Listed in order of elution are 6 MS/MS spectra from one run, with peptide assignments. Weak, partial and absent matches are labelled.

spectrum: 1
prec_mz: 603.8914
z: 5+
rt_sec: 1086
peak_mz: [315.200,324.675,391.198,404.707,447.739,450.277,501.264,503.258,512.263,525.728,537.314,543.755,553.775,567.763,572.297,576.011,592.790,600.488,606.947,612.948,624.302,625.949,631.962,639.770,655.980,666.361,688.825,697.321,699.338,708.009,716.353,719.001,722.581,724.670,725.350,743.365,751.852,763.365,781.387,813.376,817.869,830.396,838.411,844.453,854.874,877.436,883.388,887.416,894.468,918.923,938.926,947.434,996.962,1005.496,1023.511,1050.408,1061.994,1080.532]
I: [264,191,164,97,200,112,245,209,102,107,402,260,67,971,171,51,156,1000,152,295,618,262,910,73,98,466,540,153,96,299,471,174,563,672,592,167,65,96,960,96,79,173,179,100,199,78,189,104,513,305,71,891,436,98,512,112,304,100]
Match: KGGLSTGDKPGGE(cam)HAEEEGVEIDESKFR
Chance of being right: 0.10
Alternatives: KGGLSTGDK(cam)PGGEHAEEEGVEIDESKFR 0.05; KGGLSTGDKPGGEH(cam)AEEEGVEIDESKFR 0.05; KGGLSTGDKPGGEHAEEE(cam)GVEIDESKFR 0.05
The fragments leave the site open.
Assignments (best match):
- y5-H2O++, 324.68
- y6++, 391.20
- y7++, 447.74
- y3+, 450.28
- y8-H2O++, 503.26
- y8++, 512.26
- y4+, 537.31
- p-NH3^5, 600.49
- b18+++, 612.95
- b19+++, 631.96
- y5+, 666.36
- b8-NH3+, 699.34
- b8+, 716.35
- y19+++, 724.67
- b15++, 725.35
- y6-H2O+, 763.37
- y6+, 781.39
- b9+, 844.45
- y7-NH3+, 877.44
- y24+++, 887.42
- y7+, 894.47
- b18++, 918.92
- b19-NH3++, 938.93
- b19++, 947.43
- b20++, 996.96
- y8-H2O+, 1005.50
- y8+, 1023.51

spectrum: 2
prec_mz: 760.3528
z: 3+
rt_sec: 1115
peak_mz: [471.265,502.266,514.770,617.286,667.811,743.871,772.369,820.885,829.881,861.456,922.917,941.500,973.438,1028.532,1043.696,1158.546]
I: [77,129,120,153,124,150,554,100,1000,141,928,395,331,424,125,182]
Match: LGYTGEN(deam)GGGQSESPVKDETPR
Chance of being right: 0.90
Elemental formula: C94H147N27O39
Matched intensity: 84%
Assignments:
- y4+, 502.27
- y9++, 514.77
- y5+, 617.29
- y15++, 772.37
- y16-H2O++, 820.89
- y16++, 829.88
- y18++, 922.92
- y8+, 941.50
- y19++, 973.44
- y9+, 1028.53

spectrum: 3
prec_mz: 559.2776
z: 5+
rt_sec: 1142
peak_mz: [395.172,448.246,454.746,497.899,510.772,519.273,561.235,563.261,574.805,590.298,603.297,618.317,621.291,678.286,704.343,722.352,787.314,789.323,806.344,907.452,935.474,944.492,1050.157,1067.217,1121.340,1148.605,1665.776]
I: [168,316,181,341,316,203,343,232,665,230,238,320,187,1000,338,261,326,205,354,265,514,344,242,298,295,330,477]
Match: IGLKHEDNIQPTHTTTTVQDDAW(ox)R
Chance of being right: 0.35
Assignments:
- b9++, 510.77
- y4+, 563.26
- b10++, 574.81
- y5+, 678.29
- y6-NH3+, 789.32
- y6+, 806.34
- b8+, 907.45
- b17-H2O++, 935.47
- b17++, 944.49
- b10+, 1148.61

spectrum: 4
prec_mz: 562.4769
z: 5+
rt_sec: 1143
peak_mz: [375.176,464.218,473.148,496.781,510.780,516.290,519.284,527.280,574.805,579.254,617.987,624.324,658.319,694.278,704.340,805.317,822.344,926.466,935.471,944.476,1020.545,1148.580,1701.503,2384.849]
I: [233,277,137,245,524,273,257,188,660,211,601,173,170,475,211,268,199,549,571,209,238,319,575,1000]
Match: IGLKHEDNIQPTHTTTTVQDDAW(diox)R
Chance of being right: 0.40
Assignments:
- y2-H2O+, 375.18
- y3+, 464.22
- b9++, 510.78
- b10++, 574.81
- y4+, 579.25
- y5+, 694.28
- y6-NH3+, 805.32
- y6+, 822.34
- b17-H2O++, 935.47
- b17++, 944.48
- b9+, 1020.55

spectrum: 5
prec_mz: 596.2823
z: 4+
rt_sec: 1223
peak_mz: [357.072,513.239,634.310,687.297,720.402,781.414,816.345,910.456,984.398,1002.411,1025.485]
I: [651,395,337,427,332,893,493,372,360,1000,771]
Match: SGGERAEEEGIEIDESK(cam)FTNK
Chance of being right: 0.30
Assignments:
- y8++, 513.24
- y10++, 634.31
- b7+, 687.30
- y6+, 781.41
- b8+, 816.35
- y7+, 910.46
- b10-H2O+, 984.40
- b10+, 1002.41
- y8+, 1025.49

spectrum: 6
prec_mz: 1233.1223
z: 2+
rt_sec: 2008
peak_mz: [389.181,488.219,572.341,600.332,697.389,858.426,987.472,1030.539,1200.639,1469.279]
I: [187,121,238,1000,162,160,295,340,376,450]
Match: KVSGEVPWFGIEQEYTLLQQN
Chance of being right: 0.90
Elemental formula: C113H169N27O35
Matched intensity: 69%
Assignments:
- y3+, 389.18
- a6+, 572.34
- b6+, 600.33
- b7+, 697.39
- b9+, 1030.54
- b11+, 1200.64

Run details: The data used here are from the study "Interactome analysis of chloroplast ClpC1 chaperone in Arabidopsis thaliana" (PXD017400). The origin of the sample is Arabidopsis thaliana. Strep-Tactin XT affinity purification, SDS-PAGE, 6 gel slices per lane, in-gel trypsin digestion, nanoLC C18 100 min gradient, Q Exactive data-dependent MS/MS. The sample: material: rosette leaf, StrepTactin affinity eluate. Protease: trypsin. Run on Q Exactive.